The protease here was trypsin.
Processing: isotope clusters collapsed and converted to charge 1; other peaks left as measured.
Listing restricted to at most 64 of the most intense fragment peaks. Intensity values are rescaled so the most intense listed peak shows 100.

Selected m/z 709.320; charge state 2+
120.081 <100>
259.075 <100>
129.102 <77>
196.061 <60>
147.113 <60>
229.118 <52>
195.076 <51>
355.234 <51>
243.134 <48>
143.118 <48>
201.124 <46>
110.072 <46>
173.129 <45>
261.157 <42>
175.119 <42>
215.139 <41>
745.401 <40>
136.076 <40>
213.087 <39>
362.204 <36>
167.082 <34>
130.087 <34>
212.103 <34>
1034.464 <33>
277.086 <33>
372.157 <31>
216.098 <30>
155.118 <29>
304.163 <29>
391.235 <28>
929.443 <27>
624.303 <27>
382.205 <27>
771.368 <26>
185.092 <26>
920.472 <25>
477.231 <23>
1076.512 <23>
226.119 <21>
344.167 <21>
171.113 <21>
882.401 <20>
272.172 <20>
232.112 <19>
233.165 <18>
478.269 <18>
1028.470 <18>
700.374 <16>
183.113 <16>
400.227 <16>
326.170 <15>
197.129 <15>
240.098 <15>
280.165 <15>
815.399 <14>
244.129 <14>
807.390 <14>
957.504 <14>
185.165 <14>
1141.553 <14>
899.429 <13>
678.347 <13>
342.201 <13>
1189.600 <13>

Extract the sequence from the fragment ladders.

The neutral mass of the precursor (m/z 709.320, 2+) is 1416.625 Da.

y series, read from the C-terminus, starting from water plus a proton (19.018):
y1 147.113: +128.095 = K
y2 261.157: +114.044 = N
y3 362.204: +101.047 = T
y4 477.231: +115.027 = D
y5 624.303: +147.072 = F
y6 771.368: +147.065 = F
y7 899.429: +128.061 = Q
y8 1028.470: +129.041 = E
y9 1141.553: +113.083 = L/I
Step from the final y ion to the whole peptide (MH+): 276.08 = a gap that could be E + M(+15.99)

Partial sequence: [276.08]LEQFFDTNK. Any L could be I.

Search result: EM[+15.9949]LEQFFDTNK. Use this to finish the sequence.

276.08: EM[+15.9949], 276.078 by calculation
Its calculated mass is 1416.623 Da, and the precursor gives 1416.625.

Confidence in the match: 99%
Marked peaks: F immonium = 120.081, y1-H2O = 129.102, y1-NH3 = 130.087, y1 = 147.113, b2-CH4SO = 213.087, y2-NH3 = 244.129, b2-H2O = 259.075, y2 = 261.157, b2 = 277.086, b3-CH4SO = 326.170, y3 = 362.204, b3-H2O = 372.157, y4 = 477.231, y5 = 624.303, y6 = 771.368, y7-NH3 = 882.401, y7 = 899.429, y8 = 1028.470, y9 = 1141.553